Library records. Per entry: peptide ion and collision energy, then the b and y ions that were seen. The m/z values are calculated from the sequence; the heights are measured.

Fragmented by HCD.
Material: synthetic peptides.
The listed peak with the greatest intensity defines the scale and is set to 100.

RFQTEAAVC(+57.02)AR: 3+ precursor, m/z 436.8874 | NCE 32
175.119 [57.0] <y1>
203.597 [3.0] <y3++>
216.621 [4.0] <b3++>
246.156 [15.0] <y2>
253.131 [8.0] <y4++>
267.145 [2.0] <b4++>
288.650 [2.0] <y5++>
304.177 [26.0] <b2>
331.666 [1.0] <b5++>
367.185 [1.0] <b6++>
406.187 [100.0] <y3>
432.235 [37.0] <b3>
505.255 [81.0] <y4>
533.283 [36.0] <b4>
576.292 [67.0] <y5>
647.329 [73.0] <y6>
662.326 [62.0] <b5>
733.363 [32.0] <b6>
804.400 [20.0] <b7>
877.420 [2.0] <y8>
903.468 [2.0] <b8>

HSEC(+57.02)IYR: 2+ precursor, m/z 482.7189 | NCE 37
175.119 [30.0] <y1>
225.098 [26.0] <b2>
338.182 [6.0] <y2>
354.141 [2.0] <b3>
451.266 [5.0] <y3>
514.171 [7.0] <b4>
611.297 [20.0] <y4>
627.255 [3.0] <b5>
740.340 [29.0] <y5>
827.372 [100.0] <y6>

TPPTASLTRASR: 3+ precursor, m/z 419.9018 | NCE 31
175.119 [2.0] <y1>
199.108 [6.0] <b2>
395.730 [1.0] <y7++>
431.249 [5.0] <y8++>
481.773 [14.0] <y9++>
530.299 [100.0] <y10++>
578.825 [3.0] <y11++>